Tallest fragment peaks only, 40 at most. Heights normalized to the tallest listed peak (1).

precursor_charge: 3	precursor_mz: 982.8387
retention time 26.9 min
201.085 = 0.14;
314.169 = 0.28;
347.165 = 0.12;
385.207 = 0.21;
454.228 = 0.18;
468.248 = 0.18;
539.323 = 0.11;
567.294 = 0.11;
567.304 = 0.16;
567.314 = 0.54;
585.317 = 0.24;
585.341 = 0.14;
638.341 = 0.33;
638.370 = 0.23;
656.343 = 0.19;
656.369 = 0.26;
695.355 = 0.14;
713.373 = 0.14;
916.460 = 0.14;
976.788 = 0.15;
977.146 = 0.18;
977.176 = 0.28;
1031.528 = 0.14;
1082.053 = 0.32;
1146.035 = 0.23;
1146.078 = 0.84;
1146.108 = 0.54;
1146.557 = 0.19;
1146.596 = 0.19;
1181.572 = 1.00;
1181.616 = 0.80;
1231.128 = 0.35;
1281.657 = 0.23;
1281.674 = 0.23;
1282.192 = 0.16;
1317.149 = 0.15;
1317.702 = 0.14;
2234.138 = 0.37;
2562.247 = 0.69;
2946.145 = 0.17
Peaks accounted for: y22++ = 1146.08 | y23++ = 1181.62 | y25 = 2562.25 | b6-H2O = 567.31 | y21 = 2234.14 | y24++ = 1231.13 | b7-H2O = 638.34 | y20++ = 1082.05 | b3 = 314.17 | parent-NH3+++ = 977.18 | b7 = 656.37 | b6 = 585.32 | y25++ = 1281.66 | b4 = 385.21 | y22++ M+1 = 1146.60 | b5-H2O = 468.25 | y26++ = 1317.15 | b2 = 201.09 | b8-H2O = 695.36 | b8 = 713.37 | y19++ = 1031.53 | y3 = 347.17
Best candidate: AELATVAGATDVVLAEGFKDAVQELTN[Deamidated]GR
Certainty: medium, 70%

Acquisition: Sample conditions: organism: Mycobacterium bovis BCG; medium: Sauton medium; extract: SDS-PAGE gel band, in-gel trypsin digest. The peptides come from proteins digested with trypsin. Recorded on TripleTOF 5600.